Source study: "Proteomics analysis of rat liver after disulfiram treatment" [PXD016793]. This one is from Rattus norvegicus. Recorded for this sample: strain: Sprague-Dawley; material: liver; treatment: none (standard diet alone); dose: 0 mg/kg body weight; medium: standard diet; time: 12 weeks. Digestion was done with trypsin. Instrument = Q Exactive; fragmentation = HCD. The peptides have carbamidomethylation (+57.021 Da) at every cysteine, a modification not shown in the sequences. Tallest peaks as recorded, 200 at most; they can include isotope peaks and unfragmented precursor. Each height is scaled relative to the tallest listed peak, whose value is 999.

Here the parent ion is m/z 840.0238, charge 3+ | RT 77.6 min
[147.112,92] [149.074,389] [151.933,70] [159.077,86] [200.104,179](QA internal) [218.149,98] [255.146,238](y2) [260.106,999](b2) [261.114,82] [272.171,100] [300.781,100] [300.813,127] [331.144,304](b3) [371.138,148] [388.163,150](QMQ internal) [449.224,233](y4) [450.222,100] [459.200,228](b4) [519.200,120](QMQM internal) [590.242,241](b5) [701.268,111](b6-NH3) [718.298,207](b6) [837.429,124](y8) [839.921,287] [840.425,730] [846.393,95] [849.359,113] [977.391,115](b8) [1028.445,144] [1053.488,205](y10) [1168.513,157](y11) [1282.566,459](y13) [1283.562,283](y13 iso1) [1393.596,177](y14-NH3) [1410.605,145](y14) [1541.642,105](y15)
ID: MQAQMQMQMQGGDTDSSTLGHHV 99%
Formula: C99H160N32O37S4
Calculated monoisotopic mass: 2517.0505 Da
Precursor error: -0.4 ppm
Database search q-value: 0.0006
From protein: Septin-2 (Septin2, Q91Y81)
Protein positions: 339-361
Measured neutral mass: 2517.050 Da